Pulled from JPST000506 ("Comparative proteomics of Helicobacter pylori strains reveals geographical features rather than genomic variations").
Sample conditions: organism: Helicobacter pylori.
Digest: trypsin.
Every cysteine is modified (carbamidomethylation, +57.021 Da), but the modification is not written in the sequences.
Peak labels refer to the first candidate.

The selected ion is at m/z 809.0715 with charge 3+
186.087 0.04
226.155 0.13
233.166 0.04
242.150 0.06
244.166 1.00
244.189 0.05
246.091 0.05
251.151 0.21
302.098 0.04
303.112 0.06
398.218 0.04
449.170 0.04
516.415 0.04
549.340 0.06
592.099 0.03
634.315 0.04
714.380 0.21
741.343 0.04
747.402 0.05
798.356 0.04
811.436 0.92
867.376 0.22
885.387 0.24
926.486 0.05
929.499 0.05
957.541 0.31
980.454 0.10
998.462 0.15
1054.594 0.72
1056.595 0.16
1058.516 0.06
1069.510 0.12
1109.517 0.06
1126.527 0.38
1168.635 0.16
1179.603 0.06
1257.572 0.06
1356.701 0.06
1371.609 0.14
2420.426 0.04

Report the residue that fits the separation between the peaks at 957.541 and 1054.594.
The peaks are 97.053 apart, matching proline (P) with residue mass 97.053.

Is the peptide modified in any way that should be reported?
None to report.

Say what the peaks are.
244.166 (y2+); 634.315 (y5+); 747.402 (y6+); 957.541 (y8+); 1054.594 (y9+); 1168.635 (y10+); 1356.701 (y12+); 714.380 (y13++); 251.151 (b2+); 398.218 (b3+); 798.356 (b7+); 885.387 (b8+); 998.462 (b9+); 1069.510 (b10+); 1126.527 (b11+); 1257.572 (b12+); 1371.609 (b13+); 226.155 (y2-H2O+); 867.376 (b8-H2O+); 980.454 (b9-H2O+); 1109.517 (b11-NH3+); 242.150 (int LQ); 246.091 (int MN); 303.112 (int GMN); 549.340 (int PPLLQ)

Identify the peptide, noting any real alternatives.
LHFNNDGSLAGMNPPLLQFDPK (0.99)

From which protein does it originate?
Flagellar hook protein FlgE (flgE, P50610, Helicobacter pylori), residues 538 to 559.